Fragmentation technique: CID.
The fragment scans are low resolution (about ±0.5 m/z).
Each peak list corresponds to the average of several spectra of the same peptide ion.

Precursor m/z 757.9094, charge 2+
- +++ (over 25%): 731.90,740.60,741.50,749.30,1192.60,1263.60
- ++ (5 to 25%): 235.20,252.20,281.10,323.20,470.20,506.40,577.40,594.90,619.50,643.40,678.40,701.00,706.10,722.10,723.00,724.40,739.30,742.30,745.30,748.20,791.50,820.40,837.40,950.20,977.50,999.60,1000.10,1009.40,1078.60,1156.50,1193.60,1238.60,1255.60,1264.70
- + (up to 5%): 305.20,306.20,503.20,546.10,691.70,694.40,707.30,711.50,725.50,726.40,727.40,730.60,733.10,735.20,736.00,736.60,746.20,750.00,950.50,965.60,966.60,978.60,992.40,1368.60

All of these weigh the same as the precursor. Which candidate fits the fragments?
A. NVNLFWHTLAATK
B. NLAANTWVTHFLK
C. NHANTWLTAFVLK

NHANTWLTAFVLK, option C. Matches among the b and y ions: 5 for A, 3 for B and 18 for C.

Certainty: very strong
Matched peaks: {"b2-17": 235.20, "b2": 252.20, "b3-18": 305.20, "b3": 323.20, "y4": 506.40, "y5": 577.40, "y6": 678.40, "y12^2": 701.00, "b6": 724.40, "b6 iso1": 725.50, "precursor-18^2": 749.30, "y7": 791.50, "b7-17": 820.40, "b7": 837.40, "y8": 977.50, "y8 iso1": 978.60, "b9-17": 992.40, "b9": 1009.40, "y9": 1078.60, "b10": 1156.50, "y10": 1192.60, "y10 iso1": 1193.60, "b11-17": 1238.60, "b11": 1255.60, "y11": 1263.60, "y11 iso1": 1264.70, "b12": 1368.60}